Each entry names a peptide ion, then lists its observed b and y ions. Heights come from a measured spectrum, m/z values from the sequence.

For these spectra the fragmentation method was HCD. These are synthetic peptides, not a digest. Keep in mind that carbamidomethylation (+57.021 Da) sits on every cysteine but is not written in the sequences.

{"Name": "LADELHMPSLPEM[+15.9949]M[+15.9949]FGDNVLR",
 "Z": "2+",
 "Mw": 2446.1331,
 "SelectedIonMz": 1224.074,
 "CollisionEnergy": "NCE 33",
 "mzs": [175.119, 185.128, 300.155, 429.198, 501.314, 542.282, 679.341, 810.381, 1107.550, 1340.597, 1637.766],
 "intensities": [0.375, 0.099, 0.172, 0.326, 0.549, 0.236, 0.855, 1.000, 0.121, 0.163, 0.330],
 "label": ["y1", "b2", "b3", "b4", "y4", "b5", "b6", "b7", "b10", "y11", "y14"]}

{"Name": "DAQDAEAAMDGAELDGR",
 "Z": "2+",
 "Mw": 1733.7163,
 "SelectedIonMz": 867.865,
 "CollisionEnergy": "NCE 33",
 "mzs": [175.119, 187.071, 232.140, 315.130, 347.167, 430.157, 460.251, 501.194, 630.237, 701.274, 717.353, 832.380, 963.420, 1034.457, 1105.494, 1234.537, 1305.574, 1420.601],
 "intensities": [0.457, 0.302, 0.738, 0.324, 0.146, 0.208, 0.142, 0.172, 0.129, 0.113, 0.839, 0.449, 0.755, 1.000, 1.000, 0.636, 0.289, 0.212],
 "label": ["y1", "b2", "y2", "b3", "y3", "b4", "y4", "b5", "b6", "b7", "y7", "y8", "y9", "y10", "y11", "y12", "y13", "y14"]}

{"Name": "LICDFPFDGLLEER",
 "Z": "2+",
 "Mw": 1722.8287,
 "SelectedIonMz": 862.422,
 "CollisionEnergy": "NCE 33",
 "mzs": [175.119, 227.175, 304.162, 387.206, 433.204, 502.233, 538.275, 546.288, 611.809, 659.372, 716.394, 831.421, 978.489, 1075.542, 1222.610, 1337.637, 1497.668, 1610.752],
 "intensities": [0.156, 0.125, 0.127, 0.041, 0.048, 0.055, 0.042, 0.055, 0.028, 0.013, 0.505, 0.102, 0.109, 1.000, 0.222, 0.141, 0.173, 0.011],
 "label": ["y1", "b2", "y2", "b3", "y3", "b4", "y9++", "y4", "y10++", "y5", "y6", "y7", "y8", "y9", "y10", "y11", "y12", "y13"]}

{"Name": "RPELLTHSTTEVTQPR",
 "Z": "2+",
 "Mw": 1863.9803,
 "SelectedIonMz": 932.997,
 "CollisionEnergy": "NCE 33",
 "mzs": [175.119, 254.161, 272.172, 383.204, 600.346, 633.328, 682.862, 733.386, 741.899, 1018.516, 1155.575, 1256.623, 1265.648, 1369.707, 1482.791, 1593.823, 1708.886],
 "intensities": [0.696, 0.420, 0.607, 0.426, 1.000, 0.610, 0.456, 0.322, 0.260, 0.520, 0.419, 0.672, 0.657, 0.461, 0.566, 0.546, 0.501],
 "label": ["y1", "b2", "y2", "b3", "y5", "b11++", "b12++", "b13++", "y13++", "y9", "y10", "y11", "b11", "y12", "y13", "b14", "y15"]}

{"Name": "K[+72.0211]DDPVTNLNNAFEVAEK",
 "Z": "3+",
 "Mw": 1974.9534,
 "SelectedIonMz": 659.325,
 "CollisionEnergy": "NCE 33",
 "mzs": [147.113, 276.155, 316.150, 347.193, 431.177, 446.261, 478.240, 528.230, 575.304, 627.298, 627.802, 722.372, 728.346, 793.409, 842.389, 907.452, 1021.495],
 "intensities": [0.438, 0.238, 0.348, 0.571, 1.000, 0.564, 0.158, 0.440, 0.462, 0.791, 0.094, 0.943, 0.255, 0.491, 0.613, 0.584, 0.482],
 "label": ["y1", "y2", "b2", "y3", "b3", "y4", "b8++", "b4", "y5", "b5", "b11++", "y6", "b6", "y7", "b7", "y8", "y9"]}

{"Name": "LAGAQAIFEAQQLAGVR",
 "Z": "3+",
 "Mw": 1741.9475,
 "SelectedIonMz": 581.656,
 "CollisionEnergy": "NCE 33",
 "mzs": [175.119, 185.128, 242.150, 274.187, 313.187, 331.209, 402.246, 441.246, 512.283, 515.330, 559.801, 625.367, 643.389, 751.410, 771.447, 772.435, 842.484, 901.478, 971.527, 972.515, 1118.595],
 "intensities": [0.752, 0.279, 0.351, 0.086, 0.283, 0.525, 1.000, 0.224, 0.361, 0.891, 0.064, 0.251, 0.959, 0.115, 0.416, 0.180, 0.395, 0.146, 0.235, 0.153, 0.250],
 "label": ["y1", "b2", "b3", "y2", "b4", "y3", "y4", "b5", "b6", "y5", "y10++", "b7", "y6", "y14++", "y7", "b8", "y8", "b9", "y9", "b10", "y10"]}

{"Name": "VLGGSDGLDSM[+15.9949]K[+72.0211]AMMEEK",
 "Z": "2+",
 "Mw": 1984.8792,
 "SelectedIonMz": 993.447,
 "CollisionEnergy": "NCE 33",
 "mzs": [147.113, 213.160, 270.181, 327.203, 414.235, 529.262, 699.367],
 "intensities": [0.068, 0.014, 0.020, 0.014, 0.023, 1.000, 0.009],
 "label": ["y1", "b2", "b3", "b4", "b5", "b6", "b8"]}

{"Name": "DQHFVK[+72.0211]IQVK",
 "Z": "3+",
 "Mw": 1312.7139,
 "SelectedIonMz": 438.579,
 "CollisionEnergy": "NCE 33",
 "mzs": [147.113, 244.093, 244.166, 246.181, 344.224, 374.240, 381.152, 414.206, 487.324, 528.220, 627.289, 687.440, 786.508, 827.405, 933.577],
 "intensities": [0.731, 0.051, 0.091, 0.603, 0.079, 0.354, 1.000, 0.071, 0.869, 0.760, 0.517, 0.560, 0.090, 0.146, 0.071],
 "label": ["y1", "b2", "y4++", "y2", "y5++", "y3", "b3", "b6++", "y4", "b4", "b5", "y5", "y6", "b6", "y7"]}

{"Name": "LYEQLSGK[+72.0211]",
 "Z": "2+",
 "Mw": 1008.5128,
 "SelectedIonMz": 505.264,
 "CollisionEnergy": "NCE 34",
 "mzs": [219.134, 276.155, 277.155, 363.187, 406.197, 476.271, 534.256, 604.330, 647.340, 734.372],
 "intensities": [0.859, 1.000, 0.432, 0.477, 0.110, 0.092, 0.145, 0.013, 0.046, 0.010],
 "label": ["y1", "y2", "b2", "y3", "b3", "y4", "b4", "y5", "b5", "b6"]}

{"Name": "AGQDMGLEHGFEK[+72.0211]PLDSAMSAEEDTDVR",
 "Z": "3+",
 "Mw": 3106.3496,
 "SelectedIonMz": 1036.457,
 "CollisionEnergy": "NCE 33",
 "mzs": [175.119, 257.124, 274.187, 372.151, 490.262, 605.289, 734.332, 818.362, 863.374, 934.411, 939.399, 1021.443, 1143.489, 1152.484, 1223.521, 1272.531, 1310.553, 1425.580, 1472.647, 1635.717],
 "intensities": [0.384, 0.085, 0.921, 0.087, 0.236, 0.166, 0.218, 0.073, 0.367, 0.436, 0.178, 1.000, 0.188, 0.561, 0.177, 0.449, 0.446, 0.382, 0.510, 0.299],
 "label": ["y1", "b3", "y2", "b4", "y4", "y5", "y6", "y15++", "y7", "y8", "b9", "y9", "b11", "y10", "y11", "b12", "y12", "y13", "b13", "y15"]}

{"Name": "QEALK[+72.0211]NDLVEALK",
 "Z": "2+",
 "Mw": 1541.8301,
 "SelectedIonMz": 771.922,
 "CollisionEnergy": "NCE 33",
 "mzs": [147.113, 260.197, 331.234, 442.230, 460.277, 551.311, 559.345, 672.429, 756.389, 787.456, 901.499, 1101.615],
 "intensities": [0.632, 0.288, 0.260, 0.180, 0.272, 0.142, 0.111, 0.122, 0.178, 0.331, 1.000, 0.499],
 "label": ["y1", "y2", "y3", "b4", "y4", "y9++", "y5", "y6", "b6", "y7", "y8", "y9"]}

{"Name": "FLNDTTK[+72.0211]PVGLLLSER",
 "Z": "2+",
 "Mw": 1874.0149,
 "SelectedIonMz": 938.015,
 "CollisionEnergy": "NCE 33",
 "mzs": [175.119, 261.160, 375.203, 391.194, 490.230, 504.278, 591.277, 617.362, 692.325, 787.467, 886.536, 892.441, 983.588, 1183.704, 1284.752, 1385.800, 1500.827, 1614.870],
 "intensities": [0.128, 0.129, 0.045, 0.028, 0.058, 0.055, 0.023, 0.056, 0.022, 0.130, 0.037, 0.022, 1.000, 0.190, 0.200, 0.090, 0.055, 0.047],
 "label": ["y1", "b2", "b3", "y3", "b4", "y4", "b5", "y5", "b6", "y7", "y8", "b7", "y9", "y10", "y11", "y12", "y13", "y14"]}

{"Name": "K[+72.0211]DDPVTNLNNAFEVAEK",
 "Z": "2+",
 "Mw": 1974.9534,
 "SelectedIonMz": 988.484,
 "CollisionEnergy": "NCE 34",
 "mzs": [147.113, 276.155, 316.150, 347.193, 431.177, 446.261, 528.230, 575.304, 627.298, 627.802, 722.372, 728.346, 773.399, 793.409, 842.389, 907.452, 955.473, 1021.495, 1134.579, 1248.622, 1254.596, 1349.670, 1448.738, 1545.791, 1660.818],
 "intensities": [0.193, 0.125, 0.375, 0.448, 1.000, 0.289, 0.141, 0.240, 0.157, 0.019, 0.229, 0.056, 0.039, 0.147, 0.042, 0.135, 0.036, 0.311, 0.200, 0.243, 0.022, 0.423, 0.044, 0.149, 0.027],
 "label": ["y1", "y2", "b2", "y3", "b3", "y4", "b4", "y5", "b5", "b11++", "y6", "b6", "y14++", "y7", "b7", "y8", "b8", "y9", "y10", "y11", "b11", "y12", "y13", "y14", "y15"]}